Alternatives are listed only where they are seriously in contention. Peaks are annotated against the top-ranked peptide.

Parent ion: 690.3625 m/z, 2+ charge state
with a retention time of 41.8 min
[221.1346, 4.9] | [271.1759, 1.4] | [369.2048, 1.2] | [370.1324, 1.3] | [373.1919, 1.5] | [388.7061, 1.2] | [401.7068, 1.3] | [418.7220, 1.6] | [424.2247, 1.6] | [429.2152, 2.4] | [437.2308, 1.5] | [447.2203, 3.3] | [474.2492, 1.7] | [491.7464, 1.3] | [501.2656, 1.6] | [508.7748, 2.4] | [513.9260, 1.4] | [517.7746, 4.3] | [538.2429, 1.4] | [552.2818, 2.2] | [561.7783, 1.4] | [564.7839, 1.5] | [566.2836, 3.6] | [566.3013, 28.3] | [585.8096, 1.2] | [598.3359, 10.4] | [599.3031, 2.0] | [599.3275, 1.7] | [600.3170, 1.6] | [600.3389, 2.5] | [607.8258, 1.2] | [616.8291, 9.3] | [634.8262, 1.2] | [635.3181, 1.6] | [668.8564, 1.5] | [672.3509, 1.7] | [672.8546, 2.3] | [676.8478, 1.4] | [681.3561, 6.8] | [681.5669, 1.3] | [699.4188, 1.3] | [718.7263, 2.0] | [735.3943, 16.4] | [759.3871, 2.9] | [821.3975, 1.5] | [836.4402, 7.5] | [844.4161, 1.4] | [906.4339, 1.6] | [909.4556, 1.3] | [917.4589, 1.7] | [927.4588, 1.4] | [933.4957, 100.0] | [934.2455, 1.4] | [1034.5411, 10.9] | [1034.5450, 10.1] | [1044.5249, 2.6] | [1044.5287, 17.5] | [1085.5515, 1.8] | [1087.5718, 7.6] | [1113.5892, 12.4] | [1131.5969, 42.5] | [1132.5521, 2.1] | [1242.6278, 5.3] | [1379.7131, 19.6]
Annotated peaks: 271.1759 (y2-NH3) | 418.7220 (y6^2) | 424.2247 (internal-YFI) | 429.2152 (b4-H2O) | 447.2203 (b4) | 508.7748 (y8-H2O^2) | 517.7746 (y8^2) | 566.3013 (y9^2) | 598.3359 (y4) | 607.8258 (y10-H2O^2) | 616.8291 (y10^2) | 681.3561 (p-H2O^2) | 735.3943 (y5) | 759.3871 (internal-PTHYFI) | 836.4402 (y6) | 933.4957 (y7) | 1034.5411 (y8) | 1113.5892 (y9-H2O) | 1131.5969 (y9) | 1379.7131 (p)
Suggested sequence: FTPTPTHYFIR, probability 95%
Modified residues: none
Chemical formula: C67H94N16O16
Monoisotopic mass: 1378.7034 Da
Precursor mass error: +5.1 ppm
Intensity explained: 72%
Backbone bonds with an ion: 7 of 10
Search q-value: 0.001
Residues the ladder does not order: Y8-R11

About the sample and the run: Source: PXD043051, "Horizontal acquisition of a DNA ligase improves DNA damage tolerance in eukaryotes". The sample was prepared from Adineta vaga. Sample conditions: material: whole animal soluble protein extract. The digestion used trypsin. Tandem mass spectra were obtained on timsTOF Pro.